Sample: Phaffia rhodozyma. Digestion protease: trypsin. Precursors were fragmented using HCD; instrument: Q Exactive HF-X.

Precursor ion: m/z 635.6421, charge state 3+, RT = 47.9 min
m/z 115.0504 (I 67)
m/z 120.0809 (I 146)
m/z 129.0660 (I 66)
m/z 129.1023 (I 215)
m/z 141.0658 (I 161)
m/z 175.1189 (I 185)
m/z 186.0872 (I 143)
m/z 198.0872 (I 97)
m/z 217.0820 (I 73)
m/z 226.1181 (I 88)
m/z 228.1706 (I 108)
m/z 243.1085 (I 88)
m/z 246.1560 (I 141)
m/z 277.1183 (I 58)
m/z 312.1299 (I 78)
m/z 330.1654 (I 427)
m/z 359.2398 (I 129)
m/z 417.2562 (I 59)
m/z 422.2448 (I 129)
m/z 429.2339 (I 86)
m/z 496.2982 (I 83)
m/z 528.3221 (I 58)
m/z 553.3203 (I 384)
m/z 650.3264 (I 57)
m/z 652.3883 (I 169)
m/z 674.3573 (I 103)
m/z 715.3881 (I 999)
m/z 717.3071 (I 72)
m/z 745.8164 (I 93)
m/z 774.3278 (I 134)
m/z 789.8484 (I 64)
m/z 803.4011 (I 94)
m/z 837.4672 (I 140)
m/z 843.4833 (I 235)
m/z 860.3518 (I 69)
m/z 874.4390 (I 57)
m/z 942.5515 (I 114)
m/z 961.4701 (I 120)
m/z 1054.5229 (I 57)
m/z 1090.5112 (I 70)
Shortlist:
1. QNSPQIFESAEQEK(gg)R - 99%
PTMs: a diglycine remnant of ubiquitin on K14
Monoisotopic mass: 1903.9024 Da
From protein: Arrestin C-terminal-like domain-containing protein (A0A0F7SSP6)
Protein positions: 722-736
Protein's organism: Phaffia rhodozyma
Precursor neutral mass: 1903.904 Da
Stretches of unproven order: Q1-N2, S3-F7, Q12-E13
Ion assignments: {"y1": 175.12, "y2": 417.26, "y4": 674.36, "y5": 803.40, "y6": 874.44, "y7": 961.47, "y8": 1090.51, "b2": 243.11, "b3-H2O": 312.13, "b6-H2O": 650.33, "imm(F)": 120.08}